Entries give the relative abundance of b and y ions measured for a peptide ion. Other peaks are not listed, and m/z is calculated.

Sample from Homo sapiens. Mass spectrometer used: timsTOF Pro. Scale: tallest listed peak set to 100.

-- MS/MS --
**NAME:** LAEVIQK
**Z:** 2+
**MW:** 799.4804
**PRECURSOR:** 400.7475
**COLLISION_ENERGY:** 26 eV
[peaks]
388.255, 100.0 = y3
687.404, 59.0 = y6
275.171, 49.1 = y2
616.366, 41.9 = y5
314.171, 35.0 = b3
487.324, 29.1 = y4

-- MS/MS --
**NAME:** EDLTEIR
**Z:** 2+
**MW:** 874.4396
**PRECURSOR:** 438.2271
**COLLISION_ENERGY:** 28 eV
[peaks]
518.293, 100.0 = y4
631.377, 89.7 = y5
417.246, 71.1 = y3
746.404, 39.3 = y6
459.209, 17.2 = b4
288.203, 14.3 = y2
245.077, 13.8 = b2

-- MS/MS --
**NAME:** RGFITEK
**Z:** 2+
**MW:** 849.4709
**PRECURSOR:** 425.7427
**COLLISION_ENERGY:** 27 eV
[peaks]
704.373, 100.0 = b6
361.198, 86.9 = b3
575.330, 80.0 = b5
474.282, 77.7 = b4
276.155, 73.1 = y2
377.203, 46.1 = y3
694.377, 39.2 = y6

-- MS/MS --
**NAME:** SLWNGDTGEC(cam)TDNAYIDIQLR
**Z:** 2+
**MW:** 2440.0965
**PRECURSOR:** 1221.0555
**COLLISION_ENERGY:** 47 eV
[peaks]
644.373, 100.0 = y5
1220.627, 96.4 = y10
1336.511, 95.5 = b12
416.262, 92.8 = y3
831.363, 77.5 = b8
529.346, 74.8 = y4
501.246, 66.7 = b4
558.267, 60.4 = b5
991.557, 59.5 = y8
960.406, 54.9 = b9
1321.675, 47.8 = y11
920.520, 46.9 = y7
673.294, 42.3 = b6
757.457, 42.3 = y6
1481.705, 18.9 = y12
1105.600, 12.6 = y9

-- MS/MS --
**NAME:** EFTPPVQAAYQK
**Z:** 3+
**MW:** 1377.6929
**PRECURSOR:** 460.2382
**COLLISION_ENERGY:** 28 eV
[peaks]
275.171, 100.0 = y2
501.274, 100.0 = y9^2+
378.166, 93.8 = b3
475.219, 88.4 = b4
255.140, 85.3 = y4^2+
807.436, 70.6 = y7
708.367, 58.2 = y6
572.271, 55.8 = b5
509.272, 46.5 = y4
580.309, 42.6 = y5
438.235, 40.3 = y3
671.340, 17.1 = b6

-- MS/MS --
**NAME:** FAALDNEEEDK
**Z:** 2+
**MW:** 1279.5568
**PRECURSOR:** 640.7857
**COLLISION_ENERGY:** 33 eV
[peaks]
991.421, 100.0 = y8
761.346, 59.1 = b7
763.310, 47.9 = y6
391.182, 45.9 = y3
290.150, 32.9 = b3
262.140, 28.2 = y2
632.304, 25.0 = b6
890.389, 24.1 = b8
520.225, 11.8 = y4

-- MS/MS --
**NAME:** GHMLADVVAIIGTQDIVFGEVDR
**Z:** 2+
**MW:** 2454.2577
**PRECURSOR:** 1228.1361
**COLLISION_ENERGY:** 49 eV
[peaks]
1177.640, 100.0 = b12
821.415, 84.4 = y7
1007.534, 66.9 = b10
1278.632, 64.9 = y11
934.499, 60.4 = y8
1632.859, 55.9 = y15
510.249, 53.9 = b5
894.450, 50.6 = b9
724.345, 40.9 = b7
722.347, 39.0 = y6
1335.654, 37.0 = y12
823.413, 36.4 = b8
625.276, 35.1 = b6
1177.585, 35.1 = y10
1120.618, 34.4 = b11
1448.738, 33.8 = y13

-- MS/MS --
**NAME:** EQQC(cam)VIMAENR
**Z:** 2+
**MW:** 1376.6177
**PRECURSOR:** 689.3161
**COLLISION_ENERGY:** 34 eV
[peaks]
620.282, 100.0 = y5
489.242, 62.5 = y4
832.435, 48.6 = y7
645.266, 36.2 = b5
386.167, 35.0 = b3
733.366, 35.0 = y6
418.204, 34.2 = y3
289.162, 32.1 = y2
1120.524, 17.3 = y9
992.465, 4.1 = y8

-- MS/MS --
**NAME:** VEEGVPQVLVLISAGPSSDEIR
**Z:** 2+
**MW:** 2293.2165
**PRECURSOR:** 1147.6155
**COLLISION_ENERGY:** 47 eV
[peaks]
838.430, 100.0 = b8
1244.648, 83.3 = y12
1131.564, 64.2 = y11
739.362, 59.9 = b7
514.251, 58.6 = b5
803.389, 52.5 = y7
1276.751, 51.2 = b12
619.305, 46.9 = y5
1018.480, 42.0 = y10
951.515, 40.7 = b9
1343.717, 38.9 = y13
860.411, 34.6 = y8
611.304, 34.0 = b6
1363.783, 33.3 = b13
1050.583, 31.5 = b10
1456.801, 28.4 = y14
415.182, 26.5 = b4
1163.667, 24.7 = b11
931.448, 23.5 = y9
1434.820, 5.6 = b14